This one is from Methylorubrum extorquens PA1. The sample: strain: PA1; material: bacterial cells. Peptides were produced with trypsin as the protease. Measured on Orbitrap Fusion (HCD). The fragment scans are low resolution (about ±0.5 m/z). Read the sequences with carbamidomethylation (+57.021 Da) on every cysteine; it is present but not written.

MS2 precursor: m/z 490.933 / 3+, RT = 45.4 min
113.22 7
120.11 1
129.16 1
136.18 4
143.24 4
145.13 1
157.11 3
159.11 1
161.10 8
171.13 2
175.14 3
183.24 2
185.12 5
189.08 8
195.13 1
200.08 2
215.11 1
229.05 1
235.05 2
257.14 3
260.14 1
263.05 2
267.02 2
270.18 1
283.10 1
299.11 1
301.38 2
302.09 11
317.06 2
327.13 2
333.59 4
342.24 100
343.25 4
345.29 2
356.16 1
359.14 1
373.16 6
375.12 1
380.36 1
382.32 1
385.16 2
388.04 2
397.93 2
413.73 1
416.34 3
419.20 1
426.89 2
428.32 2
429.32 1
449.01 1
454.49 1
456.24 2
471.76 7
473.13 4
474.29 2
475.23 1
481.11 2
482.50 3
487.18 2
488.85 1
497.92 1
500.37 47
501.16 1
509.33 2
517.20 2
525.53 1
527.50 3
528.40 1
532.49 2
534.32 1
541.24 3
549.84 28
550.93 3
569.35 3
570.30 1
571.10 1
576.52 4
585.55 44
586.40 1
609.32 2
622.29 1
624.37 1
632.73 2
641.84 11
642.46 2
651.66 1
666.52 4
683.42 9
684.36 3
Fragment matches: 157.11 (y1-H2O), 161.10 (a2), 175.14 (y1), 189.08 (b2), 302.09 (b3), 342.24 (y6²⁺), 373.16 (b4), 471.76 (y9²⁺), 500.37 (y10²⁺), 549.84 (y11²⁺), 569.35 (y5-NH3), 570.30 (y5-NH3+i), 585.55 (y12²⁺), 641.84 (y13²⁺), 683.42 (y6), 684.36 (y6+i)
Plausible peptides:
- GMIAVGSGDPLAARR, firm, 99%
Modified residues: none
Formula: C61H107N21O19S
Calculated monoisotopic mass: 1469.7773 Da
Explained intensity: 67%
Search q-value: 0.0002
Order taken from the database: G1-M2, S7-D9, P10-R14